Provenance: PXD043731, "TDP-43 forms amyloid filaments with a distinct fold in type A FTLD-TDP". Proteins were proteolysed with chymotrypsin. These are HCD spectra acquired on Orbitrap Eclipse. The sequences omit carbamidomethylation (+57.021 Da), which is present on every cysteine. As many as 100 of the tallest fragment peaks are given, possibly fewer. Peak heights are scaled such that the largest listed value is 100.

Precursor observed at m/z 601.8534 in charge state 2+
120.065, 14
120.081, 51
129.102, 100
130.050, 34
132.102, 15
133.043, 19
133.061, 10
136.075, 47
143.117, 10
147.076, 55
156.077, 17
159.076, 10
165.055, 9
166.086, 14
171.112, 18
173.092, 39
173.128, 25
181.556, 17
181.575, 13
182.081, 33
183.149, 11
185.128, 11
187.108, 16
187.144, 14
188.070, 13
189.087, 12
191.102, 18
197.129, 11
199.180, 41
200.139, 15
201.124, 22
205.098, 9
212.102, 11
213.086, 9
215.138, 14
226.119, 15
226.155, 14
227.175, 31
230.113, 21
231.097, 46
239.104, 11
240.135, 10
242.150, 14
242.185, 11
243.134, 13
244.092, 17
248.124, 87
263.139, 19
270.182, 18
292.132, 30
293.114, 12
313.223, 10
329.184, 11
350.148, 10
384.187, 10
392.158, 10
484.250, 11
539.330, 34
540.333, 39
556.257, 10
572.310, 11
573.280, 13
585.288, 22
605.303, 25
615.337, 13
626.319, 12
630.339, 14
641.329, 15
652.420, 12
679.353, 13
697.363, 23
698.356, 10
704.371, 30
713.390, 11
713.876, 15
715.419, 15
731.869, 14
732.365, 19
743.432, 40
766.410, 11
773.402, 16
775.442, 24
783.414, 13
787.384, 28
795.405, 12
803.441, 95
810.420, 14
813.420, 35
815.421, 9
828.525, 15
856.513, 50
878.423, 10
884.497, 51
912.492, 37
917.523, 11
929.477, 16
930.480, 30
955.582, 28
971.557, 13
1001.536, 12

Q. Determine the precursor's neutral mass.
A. The neutral mass is 1201.692 Da, from (m/z − 1.00728) × 2.

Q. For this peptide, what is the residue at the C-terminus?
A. Q, that is, glutamine.

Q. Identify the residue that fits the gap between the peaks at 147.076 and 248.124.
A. That is a gap of 101.048, so it matches threonine (T) (residue mass 101.048).

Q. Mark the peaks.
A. 147.076 is y_1, 248.124 is y_2, 242.185 is b_2, 630.339 is b_6, 743.432 is b_7, 856.513 is b_8, 955.582 is b_9, 130.050 is y_1-NH3, 230.113 is y_2-H2O, 231.097 is y_2-NH3, 329.184 is y_3-H2O

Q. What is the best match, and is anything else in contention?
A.
- KITSEALLVTQ, almost certain

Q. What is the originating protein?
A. Cullin-associated NEDD8-dissociated protein 1 (CAND1, Q86VP6), residues 534 to 544.